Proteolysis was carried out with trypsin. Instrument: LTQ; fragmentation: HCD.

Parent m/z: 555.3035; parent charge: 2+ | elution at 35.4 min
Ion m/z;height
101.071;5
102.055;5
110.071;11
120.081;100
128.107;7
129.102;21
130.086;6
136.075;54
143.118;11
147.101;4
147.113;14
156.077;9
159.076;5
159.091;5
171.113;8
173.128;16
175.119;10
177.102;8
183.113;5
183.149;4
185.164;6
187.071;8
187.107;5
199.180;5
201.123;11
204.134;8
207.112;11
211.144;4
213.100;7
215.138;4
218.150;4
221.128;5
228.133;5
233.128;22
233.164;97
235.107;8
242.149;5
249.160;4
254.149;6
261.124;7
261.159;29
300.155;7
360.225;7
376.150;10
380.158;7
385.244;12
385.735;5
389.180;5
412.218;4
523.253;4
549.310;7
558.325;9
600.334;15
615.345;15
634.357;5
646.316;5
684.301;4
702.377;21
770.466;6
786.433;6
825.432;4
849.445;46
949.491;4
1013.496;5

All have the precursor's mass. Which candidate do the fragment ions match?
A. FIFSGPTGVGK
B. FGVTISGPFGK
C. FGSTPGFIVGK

Option A, FIFSGPTGVGK. The b and y ions that match come to 8 for A, 2 for B and 2 for C.

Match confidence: high, 99%
Ions assigned:
imm F	120.081
a2	233.164
y9	849.445
b2	261.159
y8	702.377
y1-H2O	129.102
y7	615.345
y1	147.113
int. FS-CO	207.112
y6	558.325
int. FS	235.107
y2	204.134
y4	360.225
y1-NH3	130.086
int. FSGP	389.180
y2-NH3	187.107
int. TG	159.076
int. PTGVG	412.218